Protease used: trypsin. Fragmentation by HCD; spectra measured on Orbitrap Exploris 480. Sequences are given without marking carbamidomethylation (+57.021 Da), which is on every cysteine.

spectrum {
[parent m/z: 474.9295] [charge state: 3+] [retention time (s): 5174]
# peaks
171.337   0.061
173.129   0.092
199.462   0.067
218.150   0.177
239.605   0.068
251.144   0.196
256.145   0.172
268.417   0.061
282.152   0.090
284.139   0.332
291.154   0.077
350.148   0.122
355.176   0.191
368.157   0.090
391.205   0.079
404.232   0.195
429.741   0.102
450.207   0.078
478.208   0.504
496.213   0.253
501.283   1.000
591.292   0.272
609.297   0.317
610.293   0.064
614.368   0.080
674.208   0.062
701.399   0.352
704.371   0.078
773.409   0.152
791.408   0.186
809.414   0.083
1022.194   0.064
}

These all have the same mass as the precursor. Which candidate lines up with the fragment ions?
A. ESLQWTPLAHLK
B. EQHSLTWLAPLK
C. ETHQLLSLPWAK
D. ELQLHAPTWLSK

C
b and y ions matched in the spectrum: 0 for A, 0 for B, 10 for C and 0 for D.

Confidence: 99%
Peak annotations:
218.150  y2
404.232  y3
501.283  y4
251.144  y4++
614.368  y5
701.399  y6
368.157  b3
496.213  b4
609.297  b5
809.414  b7
350.148  b3-H2O
478.208  b4-H2O
239.605  b4-H2O++
591.292  b5-H2O
704.371  b6-H2O
791.408  b7-H2O
256.145  PW-CO internal
284.139  PW internal
355.176  PWA internal